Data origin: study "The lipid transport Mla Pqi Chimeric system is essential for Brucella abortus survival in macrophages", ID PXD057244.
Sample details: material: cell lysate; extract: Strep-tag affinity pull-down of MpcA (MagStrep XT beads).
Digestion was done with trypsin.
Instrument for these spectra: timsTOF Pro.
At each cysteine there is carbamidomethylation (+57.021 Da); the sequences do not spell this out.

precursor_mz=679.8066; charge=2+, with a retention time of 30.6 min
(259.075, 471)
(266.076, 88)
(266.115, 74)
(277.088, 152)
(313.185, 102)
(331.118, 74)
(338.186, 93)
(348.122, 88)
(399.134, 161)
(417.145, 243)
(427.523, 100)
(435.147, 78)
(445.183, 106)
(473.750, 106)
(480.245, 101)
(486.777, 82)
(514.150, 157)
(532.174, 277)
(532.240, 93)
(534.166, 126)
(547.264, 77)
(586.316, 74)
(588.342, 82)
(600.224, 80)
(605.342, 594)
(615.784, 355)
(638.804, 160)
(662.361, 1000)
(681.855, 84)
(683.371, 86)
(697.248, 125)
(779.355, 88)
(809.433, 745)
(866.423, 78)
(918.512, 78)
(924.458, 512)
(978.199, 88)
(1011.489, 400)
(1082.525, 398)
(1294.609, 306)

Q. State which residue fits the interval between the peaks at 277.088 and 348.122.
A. Difference 71.034, in line with alanine (A) (residue mass 71.037).

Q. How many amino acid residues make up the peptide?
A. 12 residues long.

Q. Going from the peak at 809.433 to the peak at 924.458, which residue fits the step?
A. The difference is 115.025, which corresponds to aspartate (D), residue mass 115.027.

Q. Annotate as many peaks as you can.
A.
605.342 → y5+
662.361 → y6+
809.433 → y7+
924.458 → y8+
1011.489 → y9+
1082.525 → y10+
277.088 → b2+
348.122 → b3+
697.248 → b6+
259.075 → b2-H2O+
417.145 → b4-H2O+
532.174 → b5-H2O+

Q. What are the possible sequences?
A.
  EM(+15.99)ASDFGPYGIR, 99%